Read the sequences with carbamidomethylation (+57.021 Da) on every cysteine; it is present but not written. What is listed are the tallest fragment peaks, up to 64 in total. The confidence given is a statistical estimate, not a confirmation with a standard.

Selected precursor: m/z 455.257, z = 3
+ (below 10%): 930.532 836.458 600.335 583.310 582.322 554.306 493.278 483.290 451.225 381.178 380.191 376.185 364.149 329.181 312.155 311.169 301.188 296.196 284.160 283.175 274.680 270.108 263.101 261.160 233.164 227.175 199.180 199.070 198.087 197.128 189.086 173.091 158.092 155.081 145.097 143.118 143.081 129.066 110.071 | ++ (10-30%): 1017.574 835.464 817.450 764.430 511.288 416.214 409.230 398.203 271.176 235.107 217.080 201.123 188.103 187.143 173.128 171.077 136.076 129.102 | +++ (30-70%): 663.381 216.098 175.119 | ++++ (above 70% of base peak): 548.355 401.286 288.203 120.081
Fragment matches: y1 +R (175.119) | y2 +I (288.203) | y3 +I (401.286) | y4 +F (548.355) | y4++ (274.680) | y5 +D (663.381) | y6 +T (764.430) | y7 +A (835.464) | b2 +NT (216.098) | b3 +L (329.181) | b4 +S (416.214) | b6 +LA (600.335) | y1-NH3 (158.092) | y2-NH3 (271.176) | y7-H2O (817.450) | y7-H2O++ (409.230) | y8-H2O (930.532) | y9-H2O (1017.574) | b2-H2O (198.087) | b2-NH3 (199.070) | b3-H2O (311.169) | b3-NH3 (312.155) | b4-H2O (398.203) | b5-H2O (511.288) | b6-H2O (582.322) | b6-NH3 (583.310) | a2 (188.103) | a3 (301.188) | int AT-CO (145.097) | int AT-H2O (155.081) | int AT (173.091) | int LS-CO (173.128) | int TD-CO (189.086) | int II-CO (199.180) | int LS (201.123) | int TD (217.080) | int II (227.175) | int FI-CO (233.164) | int DF-CO (235.107) | int FI (261.160) | int DF (263.101) | int TDF (364.149) | int DFI (376.185) | immonium F (120.081)
Proposed peptide: NTLSLATDFIIR [99%]
PTMs: none; Elemental formula: C61H102N16O19; Matched intensity: 85%; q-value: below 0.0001; Protein match: Pancreatic secretory granule membrane major glycoprotein GP2 (Gp2, Q9D733); Organism: Mus musculus; Stretches of unproven order: N1-T2

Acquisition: The analysed material came from Mus musculus. The sample: genotype: wild type; material: spleen; extract: integral membrane fraction (carbonate-extracted); time: adult. Enzyme used for proteolysis: trypsin.